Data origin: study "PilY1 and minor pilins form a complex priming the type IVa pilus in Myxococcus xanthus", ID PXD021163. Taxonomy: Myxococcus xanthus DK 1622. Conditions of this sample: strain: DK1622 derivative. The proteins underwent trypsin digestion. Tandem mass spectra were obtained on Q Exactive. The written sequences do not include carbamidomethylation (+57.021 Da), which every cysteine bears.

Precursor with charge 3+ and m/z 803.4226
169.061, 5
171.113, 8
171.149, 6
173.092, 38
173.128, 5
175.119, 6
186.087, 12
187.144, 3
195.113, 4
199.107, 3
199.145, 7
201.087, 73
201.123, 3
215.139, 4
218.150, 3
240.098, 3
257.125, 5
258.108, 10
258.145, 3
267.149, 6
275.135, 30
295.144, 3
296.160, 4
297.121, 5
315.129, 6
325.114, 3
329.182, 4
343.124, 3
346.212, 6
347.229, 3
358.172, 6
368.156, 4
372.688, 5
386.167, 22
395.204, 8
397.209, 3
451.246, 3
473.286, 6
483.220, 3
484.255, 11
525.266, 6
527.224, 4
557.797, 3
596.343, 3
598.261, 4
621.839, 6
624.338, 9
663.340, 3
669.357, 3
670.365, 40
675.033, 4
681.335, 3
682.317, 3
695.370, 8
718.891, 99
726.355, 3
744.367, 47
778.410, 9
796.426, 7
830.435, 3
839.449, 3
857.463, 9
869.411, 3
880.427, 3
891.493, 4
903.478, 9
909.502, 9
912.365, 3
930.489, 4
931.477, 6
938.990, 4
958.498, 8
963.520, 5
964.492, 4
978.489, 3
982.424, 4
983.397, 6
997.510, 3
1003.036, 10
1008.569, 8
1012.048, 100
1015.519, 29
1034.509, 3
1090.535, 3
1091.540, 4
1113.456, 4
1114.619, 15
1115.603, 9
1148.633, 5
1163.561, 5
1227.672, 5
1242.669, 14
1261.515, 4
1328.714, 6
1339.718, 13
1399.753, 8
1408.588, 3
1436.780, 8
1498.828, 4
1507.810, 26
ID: AEGQPPTTQVATLVGTLPYHEAK
Certainty: very high
Mods: none | Calculated mass: 2407.2383 Da | Mass error: +3.2 ppm | Share of listed intensity explained: 51% | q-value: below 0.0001 | Species: Myxococcus xanthus | Measured neutral mass: 2407.246 Da | Residues the ladder does not order: A1-E2, P6-Q9, T16-L17, P18-Y19, H20-E21, A22-K23
Assigned peaks: 171.11 [int(VA)]; 173.09 [a2]; 186.09 [int(GQ)]; 187.14 [int(TL-CO)]; 195.11 [int(PP)]; 199.11 [int(PT)]; 201.09 [b2]; 201.12 [y2-NH3]; 215.14 [int(TL)]; 218.15 [y2]; 240.10 [b3-H2O]; 258.11 [b3]; 258.15 [int(VGT)]; 296.16 [int(PPT)]; 297.12 [int(EGQ-H2O)]; 315.13 [int(EGQ)]; 329.18 [y3-H2O]; 358.17 [a4]; 368.16 [b4-H2O]; 372.69 [y6++]; 386.17 [b4]; 397.21 [int(PPTT)]; 483.22 [b5]; 484.26 [y4]; 525.27 [int(PPTTQ)]; 527.22 [int(PYHE)]; 557.80 [y10++]; 598.26 [int(PYHEA)]; 624.34 [int(PPTTQV)]; 726.36 [y6-H2O]; 744.37 [y6]; 839.45 [y7-H2O]; 958.50 [y8]; 963.52 [y18++]; 997.51 [y9-H2O]; 1003.04 [y19-H2O++]; 1012.05 [y19++]; 1015.52 [y9]; 1163.56 [b12-H2O]; 1227.67 [y11]; 1328.71 [y12]; 1399.75 [y13]; 1498.83 [y14]